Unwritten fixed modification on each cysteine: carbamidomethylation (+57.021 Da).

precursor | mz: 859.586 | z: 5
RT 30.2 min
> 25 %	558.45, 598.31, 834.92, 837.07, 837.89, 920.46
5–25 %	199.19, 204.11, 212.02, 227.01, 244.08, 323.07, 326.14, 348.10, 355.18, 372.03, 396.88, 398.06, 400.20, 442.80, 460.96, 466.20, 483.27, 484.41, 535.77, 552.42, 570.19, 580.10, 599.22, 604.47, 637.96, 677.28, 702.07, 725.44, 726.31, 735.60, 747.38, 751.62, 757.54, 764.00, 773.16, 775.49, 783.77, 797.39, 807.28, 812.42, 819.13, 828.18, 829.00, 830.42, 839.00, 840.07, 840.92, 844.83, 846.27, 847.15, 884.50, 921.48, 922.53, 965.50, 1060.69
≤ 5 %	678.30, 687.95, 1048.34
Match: NERPTPPQPEQQQDMPGQTEAM(+15.99)DPRPDHGEHSYVGHGK (weak); or NERPTPPQPEQQQDM(+15.99)PGQTEAMDPRPDHGEHSYVGHGK (weak)
The site of the modification is ambiguous.
Protein match: SDR family oxidoreductase (N4G62_11015, A0ABU5LRJ6)
Assigned peaks for the first candidate:
204.11,y2
227.01,b2-NH3
244.08,b2
348.10,b6++
396.88,b7++
400.20,b3
442.80,y8++
460.96,b8++
535.77,y10++
598.31,b5
599.22,b5 isotope
604.47,y11++
637.96,b11++
677.28,b6-H2O
702.07,b12++
747.38,y7
775.49,b7-NH3
837.07,y15++
840.07,y23+++
884.50,y8
920.46,b8
921.48,b8 isotope

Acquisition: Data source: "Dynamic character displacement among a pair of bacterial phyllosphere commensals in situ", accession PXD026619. Species listed for the study: Rhizobium sp. Leaf68 and Sphingomonas sp. Leaf257. Digestion enzyme: trypsin. MS/MS on Orbitrap Fusion, fragmentation by HCD. Fragment masses are of low resolution, good to about 0.5 m/z.